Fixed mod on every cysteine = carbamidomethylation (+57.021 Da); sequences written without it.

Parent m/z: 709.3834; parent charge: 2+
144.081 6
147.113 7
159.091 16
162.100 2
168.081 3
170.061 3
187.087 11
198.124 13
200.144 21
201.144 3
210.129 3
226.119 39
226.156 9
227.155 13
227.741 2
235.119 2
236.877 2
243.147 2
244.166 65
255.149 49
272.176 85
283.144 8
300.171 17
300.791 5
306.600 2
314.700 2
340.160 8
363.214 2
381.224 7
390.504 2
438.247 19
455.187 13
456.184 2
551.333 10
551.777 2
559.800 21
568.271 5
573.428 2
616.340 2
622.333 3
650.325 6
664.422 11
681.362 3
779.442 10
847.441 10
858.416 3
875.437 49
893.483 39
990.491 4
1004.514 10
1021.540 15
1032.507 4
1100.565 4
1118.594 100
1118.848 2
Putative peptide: WIPQNDLLGHPK (confidence 0.35) / WLPQNDLLGHPK (confidence 0.30) / WLPQNDILGHPK (confidence 0.30)
These differ only by I and L, which have the same mass.
Identified fragments (first sequence):
m/z 147.113: y1
m/z 159.091: immonium W
m/z 198.124: internal PQ-CO
m/z 226.119: internal PQ
m/z 226.156: y2-H2O
m/z 235.119: internal HP
m/z 244.166: y2
m/z 272.176: a2
m/z 300.171: b2
m/z 340.160: internal PQN
m/z 363.214: y3-H2O
m/z 381.224: y3
m/z 438.247: y4
m/z 455.187: internal PQND
m/z 551.333: y5
m/z 559.800: y10²⁺
m/z 568.271: internal PQNDL
m/z 616.340: y11²⁺
m/z 681.362: internal PQNDLL
m/z 779.442: y7
m/z 893.483: y8
m/z 1004.514: y9-NH3
m/z 1021.540: y9
m/z 1118.594: y10

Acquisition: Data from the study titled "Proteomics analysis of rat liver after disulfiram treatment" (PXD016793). Source species: Rattus norvegicus. Protease for the digest: trypsin. Fragmentation: HCD; instrument: Q Exactive.